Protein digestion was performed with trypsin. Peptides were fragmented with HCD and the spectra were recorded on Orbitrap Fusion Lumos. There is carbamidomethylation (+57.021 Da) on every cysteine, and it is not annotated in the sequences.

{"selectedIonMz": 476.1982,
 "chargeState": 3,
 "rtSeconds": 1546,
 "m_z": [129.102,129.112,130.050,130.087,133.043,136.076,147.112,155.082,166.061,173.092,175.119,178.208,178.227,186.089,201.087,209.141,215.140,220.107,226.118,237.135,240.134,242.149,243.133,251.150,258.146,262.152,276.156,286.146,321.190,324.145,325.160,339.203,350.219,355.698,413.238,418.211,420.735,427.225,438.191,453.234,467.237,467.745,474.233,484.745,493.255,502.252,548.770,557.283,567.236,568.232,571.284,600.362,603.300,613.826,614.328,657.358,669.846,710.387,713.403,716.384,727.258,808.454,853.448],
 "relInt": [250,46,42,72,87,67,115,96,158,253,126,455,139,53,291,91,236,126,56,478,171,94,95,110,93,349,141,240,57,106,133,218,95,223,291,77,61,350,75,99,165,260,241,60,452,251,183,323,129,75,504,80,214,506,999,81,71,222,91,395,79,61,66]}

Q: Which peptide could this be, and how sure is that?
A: HWNECEPPDSR, firm

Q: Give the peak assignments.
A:
immonium C(cam)	133.043
y1	175.119
y2	262.152
y5++	286.146
b2	324.145
b3	438.191
y4	474.233
b4	567.236
y5	571.284
b5	727.258
Probably mixed in: VHLTPEEK (2+), giving y1 147.112, b2 237.135, y2 276.156, b3 350.219, y4 502.252, y5 603.300, y6 716.384, y7 853.448